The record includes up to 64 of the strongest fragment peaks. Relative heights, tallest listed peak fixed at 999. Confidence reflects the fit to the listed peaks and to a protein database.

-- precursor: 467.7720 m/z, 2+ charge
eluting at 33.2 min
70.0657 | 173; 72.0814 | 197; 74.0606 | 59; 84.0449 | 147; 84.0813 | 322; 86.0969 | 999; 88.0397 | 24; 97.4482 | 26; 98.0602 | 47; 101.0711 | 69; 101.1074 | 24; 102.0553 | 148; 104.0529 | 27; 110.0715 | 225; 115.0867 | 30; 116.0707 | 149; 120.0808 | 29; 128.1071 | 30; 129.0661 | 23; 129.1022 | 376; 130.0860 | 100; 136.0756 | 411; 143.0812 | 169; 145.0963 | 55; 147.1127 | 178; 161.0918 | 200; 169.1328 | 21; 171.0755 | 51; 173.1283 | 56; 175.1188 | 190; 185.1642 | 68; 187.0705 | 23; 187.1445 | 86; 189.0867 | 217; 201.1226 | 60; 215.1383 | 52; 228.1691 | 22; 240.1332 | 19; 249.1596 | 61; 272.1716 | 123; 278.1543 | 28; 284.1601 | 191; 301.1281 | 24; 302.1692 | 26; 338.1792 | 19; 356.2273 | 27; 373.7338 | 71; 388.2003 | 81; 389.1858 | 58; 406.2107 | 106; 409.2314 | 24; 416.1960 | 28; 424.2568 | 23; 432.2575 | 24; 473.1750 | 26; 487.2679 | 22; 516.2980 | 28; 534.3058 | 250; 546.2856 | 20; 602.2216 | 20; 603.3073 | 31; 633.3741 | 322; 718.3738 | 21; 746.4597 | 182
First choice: STIVKQMK 99%
Formula: C40H75N11O12S
Error: -2.4 ppm
Share of listed intensity explained: 65%
Bonds covered: 7 of 7
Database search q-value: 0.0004
Precursor neutral mass: 933.529 Da
Order not fixed by the main ion series: none
What each peak is: 86.0969 [immonium L/I] | 129.1022 [y1-H2O] | 84.0813 [immonium K-NH3] | 633.3741 [y5] | 534.3058 [y4] | 189.0867 [b2] | 161.0918 [a2] | 72.0814 [immonium V] | 284.1601 [b3-H2O] | 746.4597 [y6] | 147.1127 [y1] | 84.0449 [immonium Q-NH3] | 406.2107 [y3] | 130.0860 [y1-NH3] | 187.1445 [TI-CO internal] | 388.2003 [y3-H2O] | 373.7338 [y6++] | 101.0711 [immonium Q] | 74.0606 [immonium T] | 389.1858 [y3-NH3] | 215.1383 [TI internal] | 171.0755 [b2-H2O] | 278.1543 [y2] | 516.2980 [y4-H2O] | 356.2273 [VKQ internal] | 104.0529 [immonium M] | 302.1692 [b3] | 101.1074 [immonium K] | 424.2568 [y7++] | 228.1691 [VK internal] | 487.2679 [VKQM internal]

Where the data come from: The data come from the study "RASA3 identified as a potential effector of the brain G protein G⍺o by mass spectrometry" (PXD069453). Organism of origin: Mus musculus. Experimental condition: material: whole brain lysate immunoprecipitate; treatment: anti-Gαo IP, GTPγS; dose: 100 µM nucleotide; extract: gel plug in-gel tryptic digest. Digestion enzyme: trypsin. For these measurements the instrument was Q Exactive Plus.